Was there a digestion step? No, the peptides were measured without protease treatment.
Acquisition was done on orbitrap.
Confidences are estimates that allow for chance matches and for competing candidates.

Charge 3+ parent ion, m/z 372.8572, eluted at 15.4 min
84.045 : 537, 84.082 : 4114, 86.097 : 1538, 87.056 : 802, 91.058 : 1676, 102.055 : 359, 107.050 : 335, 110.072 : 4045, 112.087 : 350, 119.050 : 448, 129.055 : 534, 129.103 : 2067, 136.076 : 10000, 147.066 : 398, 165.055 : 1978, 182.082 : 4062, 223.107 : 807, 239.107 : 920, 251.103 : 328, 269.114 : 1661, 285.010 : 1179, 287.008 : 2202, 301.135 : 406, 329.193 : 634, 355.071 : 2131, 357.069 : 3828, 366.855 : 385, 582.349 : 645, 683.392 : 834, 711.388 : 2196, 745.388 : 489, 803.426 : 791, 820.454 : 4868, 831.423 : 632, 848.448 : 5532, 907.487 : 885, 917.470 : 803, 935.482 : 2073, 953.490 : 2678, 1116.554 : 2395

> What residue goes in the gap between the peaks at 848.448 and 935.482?
The residue matching the gap of 87.034 is serine (S), residue mass 87.032.

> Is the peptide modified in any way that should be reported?
Nope.

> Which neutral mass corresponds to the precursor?
By the relation M = (m/z − 1.00728) × 3, M is 1115.550 Da.

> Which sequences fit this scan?
RTAPREHSY (99%)

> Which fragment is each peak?
84.045: Imm-E-H2O
102.055: Imm-E
110.072: Imm-H
112.087: Imm-R-NH3
136.076: Imm-Y
182.082: y1
251.103: y2-H2O
269.114: y2
329.193: b3
366.855: precursor-H2O+++
582.349: b5
683.392: a6
711.388: b6
820.454: a7
831.423: b7-NH3
848.448: b7
907.487: a8
917.470: b8-H2O
935.482: b8
1116.554: precursor

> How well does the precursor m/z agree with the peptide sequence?
Expected m/z 372.8563; deviation +2.3 ppm.

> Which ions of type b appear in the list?
b3, b5, b6, b7 and b8.

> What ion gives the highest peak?
m/z 136.076 represents Imm-Y, namely the immonium ion of tyrosine.

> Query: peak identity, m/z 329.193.
Identity of m/z 329.193: b3 - the first 3 residues (RTA), charge 1+.